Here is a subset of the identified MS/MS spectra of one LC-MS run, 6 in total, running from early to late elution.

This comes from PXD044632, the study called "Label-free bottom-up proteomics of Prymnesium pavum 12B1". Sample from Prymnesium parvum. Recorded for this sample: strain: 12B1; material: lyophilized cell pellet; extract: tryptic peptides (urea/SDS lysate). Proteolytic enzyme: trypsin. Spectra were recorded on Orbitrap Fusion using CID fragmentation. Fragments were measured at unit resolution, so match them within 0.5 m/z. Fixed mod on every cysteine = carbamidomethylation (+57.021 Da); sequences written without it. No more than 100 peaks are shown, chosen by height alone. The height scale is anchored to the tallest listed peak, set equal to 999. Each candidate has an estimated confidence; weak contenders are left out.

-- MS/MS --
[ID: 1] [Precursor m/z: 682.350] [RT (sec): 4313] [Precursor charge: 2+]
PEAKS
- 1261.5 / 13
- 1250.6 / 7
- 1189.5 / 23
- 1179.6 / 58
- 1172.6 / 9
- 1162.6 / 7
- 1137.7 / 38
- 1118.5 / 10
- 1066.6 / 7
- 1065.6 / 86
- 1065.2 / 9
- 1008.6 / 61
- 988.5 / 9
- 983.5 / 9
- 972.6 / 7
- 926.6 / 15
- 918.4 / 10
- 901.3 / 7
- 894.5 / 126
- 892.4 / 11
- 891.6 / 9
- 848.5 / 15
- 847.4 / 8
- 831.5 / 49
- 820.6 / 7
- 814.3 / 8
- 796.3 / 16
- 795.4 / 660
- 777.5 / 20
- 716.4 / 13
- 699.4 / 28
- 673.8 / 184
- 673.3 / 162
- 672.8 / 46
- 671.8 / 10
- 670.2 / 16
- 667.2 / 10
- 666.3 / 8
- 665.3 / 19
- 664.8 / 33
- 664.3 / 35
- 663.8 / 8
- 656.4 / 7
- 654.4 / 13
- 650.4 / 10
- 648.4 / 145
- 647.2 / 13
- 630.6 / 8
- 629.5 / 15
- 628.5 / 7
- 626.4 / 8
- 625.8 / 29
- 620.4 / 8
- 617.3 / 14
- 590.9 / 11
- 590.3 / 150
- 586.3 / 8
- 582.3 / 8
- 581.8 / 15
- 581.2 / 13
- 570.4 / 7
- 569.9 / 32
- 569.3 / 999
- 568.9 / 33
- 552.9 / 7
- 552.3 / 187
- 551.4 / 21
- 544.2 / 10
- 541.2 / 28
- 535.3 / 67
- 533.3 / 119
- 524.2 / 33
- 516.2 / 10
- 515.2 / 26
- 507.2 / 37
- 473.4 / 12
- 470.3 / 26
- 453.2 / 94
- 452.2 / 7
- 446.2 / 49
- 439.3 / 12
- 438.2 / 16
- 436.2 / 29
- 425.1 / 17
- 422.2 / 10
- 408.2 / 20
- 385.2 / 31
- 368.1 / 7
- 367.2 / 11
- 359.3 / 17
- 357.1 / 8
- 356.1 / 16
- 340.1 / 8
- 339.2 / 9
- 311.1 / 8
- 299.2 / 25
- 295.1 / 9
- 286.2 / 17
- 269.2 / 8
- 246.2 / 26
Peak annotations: y2 at 246.2; y4 at 446.2; y5 at 533.3; y6 at 648.4; y7 at 795.4; y8 at 894.5; y9 at 1008.6; y10 at 1065.6; y11 at 1179.6; y11++ at 590.3; y12++ at 625.8; b3 at 299.2; b5 at 470.3; b6 at 569.3; b8 at 831.5; b12 at 1189.5; y5-H2O at 515.2; y7-H2O at 777.5; b5-NH3 at 453.2; b6-H2O at 551.4; b6-NH3 at 552.3; b7-NH3 at 699.4; parent-H2O++ at 673.3; y5-H2O 13C at 516.2; y7 13C at 796.3; y10 13C at 1066.6
Top candidate: LANGNVFDSSLAR
How sure: 0.99
Matched intensity: 72%

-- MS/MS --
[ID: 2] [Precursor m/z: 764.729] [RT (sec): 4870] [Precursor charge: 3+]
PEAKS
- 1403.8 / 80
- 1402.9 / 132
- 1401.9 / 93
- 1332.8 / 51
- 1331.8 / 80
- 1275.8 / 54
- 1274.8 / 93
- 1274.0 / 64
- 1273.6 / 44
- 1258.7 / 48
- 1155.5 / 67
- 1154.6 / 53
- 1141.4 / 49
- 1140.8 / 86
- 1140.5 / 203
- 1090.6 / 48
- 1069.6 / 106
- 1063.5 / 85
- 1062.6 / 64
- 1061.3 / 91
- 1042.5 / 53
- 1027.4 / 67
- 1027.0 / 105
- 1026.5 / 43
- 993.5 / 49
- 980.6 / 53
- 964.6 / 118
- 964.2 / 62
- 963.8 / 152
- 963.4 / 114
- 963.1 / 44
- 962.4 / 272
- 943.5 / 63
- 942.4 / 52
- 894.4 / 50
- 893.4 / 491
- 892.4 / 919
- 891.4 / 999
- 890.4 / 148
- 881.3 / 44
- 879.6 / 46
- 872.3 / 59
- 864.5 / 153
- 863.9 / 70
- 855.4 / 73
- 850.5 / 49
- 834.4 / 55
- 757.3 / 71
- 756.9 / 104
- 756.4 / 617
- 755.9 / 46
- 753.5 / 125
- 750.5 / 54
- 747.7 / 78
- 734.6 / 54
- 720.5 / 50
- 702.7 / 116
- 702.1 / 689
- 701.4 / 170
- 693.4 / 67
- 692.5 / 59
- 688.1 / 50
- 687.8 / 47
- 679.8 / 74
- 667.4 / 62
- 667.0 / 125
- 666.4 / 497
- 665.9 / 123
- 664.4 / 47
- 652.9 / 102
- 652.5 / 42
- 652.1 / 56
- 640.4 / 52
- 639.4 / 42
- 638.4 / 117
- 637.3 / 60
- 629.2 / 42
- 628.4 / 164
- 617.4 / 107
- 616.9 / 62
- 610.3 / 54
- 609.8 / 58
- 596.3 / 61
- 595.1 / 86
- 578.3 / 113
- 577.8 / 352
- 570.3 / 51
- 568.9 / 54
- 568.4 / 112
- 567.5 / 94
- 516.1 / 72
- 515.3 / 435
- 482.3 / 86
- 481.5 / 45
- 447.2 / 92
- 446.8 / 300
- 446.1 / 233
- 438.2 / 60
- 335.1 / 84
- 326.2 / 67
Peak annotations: y2 at 335.1; y4 at 595.1; y5 at 666.4; y7 at 891.4; y8 at 962.4; y9 at 1061.3; b6 at 664.4; b13++ at 665.9; b14 at 1401.9; b14++ at 701.4; y3-H2O or y7++ at 446.1
Top candidate: LKPLDPTLGPQAVAPQAMECR
How sure: 0.90
Matched intensity: 21%

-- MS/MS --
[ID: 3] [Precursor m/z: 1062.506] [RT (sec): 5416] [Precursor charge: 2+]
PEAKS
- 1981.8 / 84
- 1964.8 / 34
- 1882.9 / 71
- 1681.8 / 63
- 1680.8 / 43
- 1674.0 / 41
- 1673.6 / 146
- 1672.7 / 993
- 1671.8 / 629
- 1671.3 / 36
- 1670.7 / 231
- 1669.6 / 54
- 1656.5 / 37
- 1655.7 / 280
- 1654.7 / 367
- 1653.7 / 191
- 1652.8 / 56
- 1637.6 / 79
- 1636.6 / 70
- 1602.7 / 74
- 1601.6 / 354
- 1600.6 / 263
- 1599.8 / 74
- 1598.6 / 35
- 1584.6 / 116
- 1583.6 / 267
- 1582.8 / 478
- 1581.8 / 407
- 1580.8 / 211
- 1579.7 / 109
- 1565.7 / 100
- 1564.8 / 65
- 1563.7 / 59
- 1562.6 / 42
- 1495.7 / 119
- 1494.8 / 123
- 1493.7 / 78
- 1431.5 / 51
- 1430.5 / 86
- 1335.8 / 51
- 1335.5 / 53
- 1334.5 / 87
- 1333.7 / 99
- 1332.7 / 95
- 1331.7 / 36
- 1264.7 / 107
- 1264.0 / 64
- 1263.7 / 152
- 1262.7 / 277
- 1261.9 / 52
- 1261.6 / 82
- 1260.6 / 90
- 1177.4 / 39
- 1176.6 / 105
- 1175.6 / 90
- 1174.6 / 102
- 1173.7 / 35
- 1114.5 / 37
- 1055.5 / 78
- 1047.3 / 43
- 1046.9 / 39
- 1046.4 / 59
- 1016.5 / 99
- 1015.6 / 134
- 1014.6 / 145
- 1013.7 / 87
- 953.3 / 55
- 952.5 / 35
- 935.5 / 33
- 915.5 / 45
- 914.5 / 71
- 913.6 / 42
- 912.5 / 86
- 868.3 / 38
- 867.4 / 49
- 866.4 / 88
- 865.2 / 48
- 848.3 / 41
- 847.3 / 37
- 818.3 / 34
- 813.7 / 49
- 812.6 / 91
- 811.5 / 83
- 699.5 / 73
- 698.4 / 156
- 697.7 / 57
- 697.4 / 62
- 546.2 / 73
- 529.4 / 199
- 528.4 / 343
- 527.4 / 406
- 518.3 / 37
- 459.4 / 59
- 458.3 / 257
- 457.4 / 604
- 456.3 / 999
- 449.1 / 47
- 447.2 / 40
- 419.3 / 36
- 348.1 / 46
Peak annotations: y4 at 456.3; y5 at 527.4; y7 at 697.4; y8 at 811.5; y9 at 912.5; y10 at 1013.7; y11 at 1173.7; y12 at 1260.6; y13 at 1331.7; b3 at 348.1; b4 at 447.2; b5 at 546.2; b15-H2O at 1579.7; b15-NH3 at 1580.8; a4 at 419.3; a5 at 518.3; y9 13C at 913.6; y12 13C at 1261.6
Top candidate: TMDVVSCASCTTNGLAPLVK
How sure: 0.99
Matched intensity: 19%

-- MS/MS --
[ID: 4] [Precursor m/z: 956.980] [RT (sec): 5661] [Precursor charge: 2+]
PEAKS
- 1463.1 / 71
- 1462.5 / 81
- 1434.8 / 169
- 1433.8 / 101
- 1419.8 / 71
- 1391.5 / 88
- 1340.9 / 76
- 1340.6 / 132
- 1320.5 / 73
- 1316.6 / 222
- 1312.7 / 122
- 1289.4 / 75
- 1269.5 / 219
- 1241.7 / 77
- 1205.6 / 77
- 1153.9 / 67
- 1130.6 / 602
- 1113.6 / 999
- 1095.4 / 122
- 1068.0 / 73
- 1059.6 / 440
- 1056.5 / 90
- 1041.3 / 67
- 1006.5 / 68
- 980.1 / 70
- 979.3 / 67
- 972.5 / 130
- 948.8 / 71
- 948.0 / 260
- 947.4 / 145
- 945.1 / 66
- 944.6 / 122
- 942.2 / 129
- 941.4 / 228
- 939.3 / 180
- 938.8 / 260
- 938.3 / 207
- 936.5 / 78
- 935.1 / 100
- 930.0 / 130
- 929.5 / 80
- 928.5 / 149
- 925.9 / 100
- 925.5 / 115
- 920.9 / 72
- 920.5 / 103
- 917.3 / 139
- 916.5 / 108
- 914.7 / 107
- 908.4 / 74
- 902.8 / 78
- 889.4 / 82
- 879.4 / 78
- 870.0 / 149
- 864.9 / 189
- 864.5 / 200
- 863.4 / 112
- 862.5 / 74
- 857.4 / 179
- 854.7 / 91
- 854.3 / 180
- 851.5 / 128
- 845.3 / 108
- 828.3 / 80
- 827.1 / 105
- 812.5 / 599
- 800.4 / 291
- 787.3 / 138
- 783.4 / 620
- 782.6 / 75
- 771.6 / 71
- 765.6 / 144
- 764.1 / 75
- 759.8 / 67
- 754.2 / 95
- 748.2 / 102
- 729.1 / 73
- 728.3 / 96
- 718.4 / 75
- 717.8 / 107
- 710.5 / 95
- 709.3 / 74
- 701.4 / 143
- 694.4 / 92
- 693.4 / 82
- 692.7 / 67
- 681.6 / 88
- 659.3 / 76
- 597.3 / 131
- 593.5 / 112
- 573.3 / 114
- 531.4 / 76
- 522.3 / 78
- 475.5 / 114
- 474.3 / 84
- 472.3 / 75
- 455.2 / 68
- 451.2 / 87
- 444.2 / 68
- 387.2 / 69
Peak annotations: y5 at 531.4; y9 at 972.5; y10 at 1059.6; y11 at 1130.6; y12 at 1316.6; y15++ at 812.5; y16++ at 870.0; b4 at 387.2; b6 at 597.3; b7 at 783.4; b8 at 854.3; b9 at 941.4; y8-H2O at 857.4; y11-NH3 at 1113.6; parent-H2O++ at 948.0; b9 13C at 942.2
Top candidate: SSDPPLWASPNTELALSK
How sure: 0.90
Matched intensity: 37%

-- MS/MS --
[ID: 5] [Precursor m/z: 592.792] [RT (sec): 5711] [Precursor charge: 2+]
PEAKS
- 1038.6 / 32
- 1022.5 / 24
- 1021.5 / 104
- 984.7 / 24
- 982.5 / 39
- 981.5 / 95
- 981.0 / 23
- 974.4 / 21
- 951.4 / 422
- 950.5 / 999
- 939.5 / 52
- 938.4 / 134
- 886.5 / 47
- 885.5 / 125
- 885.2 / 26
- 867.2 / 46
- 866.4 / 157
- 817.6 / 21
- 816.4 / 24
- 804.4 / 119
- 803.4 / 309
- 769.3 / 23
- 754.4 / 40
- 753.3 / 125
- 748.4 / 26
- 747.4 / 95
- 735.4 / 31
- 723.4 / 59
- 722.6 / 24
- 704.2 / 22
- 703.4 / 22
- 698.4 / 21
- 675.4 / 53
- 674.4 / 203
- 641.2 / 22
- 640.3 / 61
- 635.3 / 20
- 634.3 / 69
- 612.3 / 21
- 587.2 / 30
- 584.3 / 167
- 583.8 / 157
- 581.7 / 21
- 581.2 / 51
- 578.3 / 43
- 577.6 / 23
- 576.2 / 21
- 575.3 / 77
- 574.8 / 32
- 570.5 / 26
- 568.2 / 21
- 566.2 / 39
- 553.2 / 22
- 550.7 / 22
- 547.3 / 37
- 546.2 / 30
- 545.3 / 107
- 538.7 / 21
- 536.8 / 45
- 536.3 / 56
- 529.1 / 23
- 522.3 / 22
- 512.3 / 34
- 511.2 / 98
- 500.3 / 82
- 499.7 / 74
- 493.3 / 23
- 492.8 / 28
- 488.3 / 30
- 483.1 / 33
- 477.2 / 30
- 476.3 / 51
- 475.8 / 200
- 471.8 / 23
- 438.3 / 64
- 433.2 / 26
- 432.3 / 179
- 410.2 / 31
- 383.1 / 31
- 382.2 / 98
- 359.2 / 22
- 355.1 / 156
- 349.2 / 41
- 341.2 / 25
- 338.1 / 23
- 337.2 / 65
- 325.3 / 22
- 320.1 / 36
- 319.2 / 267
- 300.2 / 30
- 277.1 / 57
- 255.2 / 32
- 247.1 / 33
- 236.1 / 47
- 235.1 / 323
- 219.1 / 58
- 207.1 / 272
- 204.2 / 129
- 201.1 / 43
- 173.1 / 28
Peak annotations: y2 at 204.2; y3 at 319.2; y4 at 432.3; y5 at 545.3; y6 at 674.4; y7 at 803.4; y8 at 950.5; y8++ at 475.8; y9 at 1021.5; b2 at 235.1; b3 at 382.2; b4 at 511.2; b5 at 640.3; b6 at 753.3; b7 at 866.4; b8 at 981.5; b4-H2O at 493.3; b6-H2O at 735.4; a2 at 207.1; parent-H2O++ at 583.8; b3 13C at 383.1; y4 13C at 433.2; b4 13C at 512.3; y5 13C at 546.2; b5 13C at 641.2; y6 13C at 675.4; b6 13C at 754.4; y7 13C at 804.4; b7 13C at 867.2; y8 13C at 951.4; b8 13C at 982.5; y9 13C at 1022.5
Top candidate: YAFEELIDGK
How sure: 0.99
Matched intensity: 63%

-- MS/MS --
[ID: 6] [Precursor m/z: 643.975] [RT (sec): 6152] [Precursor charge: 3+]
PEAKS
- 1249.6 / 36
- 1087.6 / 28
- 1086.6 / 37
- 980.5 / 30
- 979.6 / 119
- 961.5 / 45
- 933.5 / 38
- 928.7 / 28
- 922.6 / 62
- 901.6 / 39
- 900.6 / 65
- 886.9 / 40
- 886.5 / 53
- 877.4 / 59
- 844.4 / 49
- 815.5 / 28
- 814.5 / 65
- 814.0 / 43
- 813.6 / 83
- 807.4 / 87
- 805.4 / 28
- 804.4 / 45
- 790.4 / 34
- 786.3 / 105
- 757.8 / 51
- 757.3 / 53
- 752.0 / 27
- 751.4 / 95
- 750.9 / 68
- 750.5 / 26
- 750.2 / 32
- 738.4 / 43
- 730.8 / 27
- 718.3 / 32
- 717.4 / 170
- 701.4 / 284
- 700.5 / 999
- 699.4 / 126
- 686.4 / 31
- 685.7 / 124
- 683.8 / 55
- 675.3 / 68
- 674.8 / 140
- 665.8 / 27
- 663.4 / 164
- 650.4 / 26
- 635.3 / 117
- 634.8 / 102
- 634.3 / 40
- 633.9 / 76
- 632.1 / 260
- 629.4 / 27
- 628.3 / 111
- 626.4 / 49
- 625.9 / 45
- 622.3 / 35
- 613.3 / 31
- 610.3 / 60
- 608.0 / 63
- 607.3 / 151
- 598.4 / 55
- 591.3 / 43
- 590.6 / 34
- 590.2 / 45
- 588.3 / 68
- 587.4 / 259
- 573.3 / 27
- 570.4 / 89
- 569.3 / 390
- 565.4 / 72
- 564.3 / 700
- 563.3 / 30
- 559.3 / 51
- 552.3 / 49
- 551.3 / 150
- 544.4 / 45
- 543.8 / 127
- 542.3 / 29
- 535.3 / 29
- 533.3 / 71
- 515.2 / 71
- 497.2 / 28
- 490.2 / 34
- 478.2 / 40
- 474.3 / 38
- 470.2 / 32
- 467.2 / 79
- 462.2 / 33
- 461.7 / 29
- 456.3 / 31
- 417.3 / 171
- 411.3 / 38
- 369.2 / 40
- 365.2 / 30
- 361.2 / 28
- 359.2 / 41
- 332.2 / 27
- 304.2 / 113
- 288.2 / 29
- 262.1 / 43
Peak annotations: y2 at 304.2; y3 at 417.3; y4 at 564.3; y5 at 663.4; y6 at 750.5; y7 at 807.4; y9 at 979.6; y9++ at 490.2; y11++ at 607.3; y17++ at 886.5; b5 at 462.2; b6 at 533.3; b8 at 717.4; b9 at 804.4; b14++ at 634.8; b6-H2O at 515.2; b7-H2O at 628.3; b9-H2O at 786.3; b10-H2O at 933.5; b14-H2O at 1249.6; b15-H2O++ at 674.8; y13++ or b8-H2O at 699.4; y4 13C at 565.4; b7-H2O 13C at 629.4; b8 13C at 718.3; b9 13C at 805.4; y9 13C at 980.5
Top candidate: SASSEALASFGDGSVFIER
How sure: 0.99
Matched intensity: 34%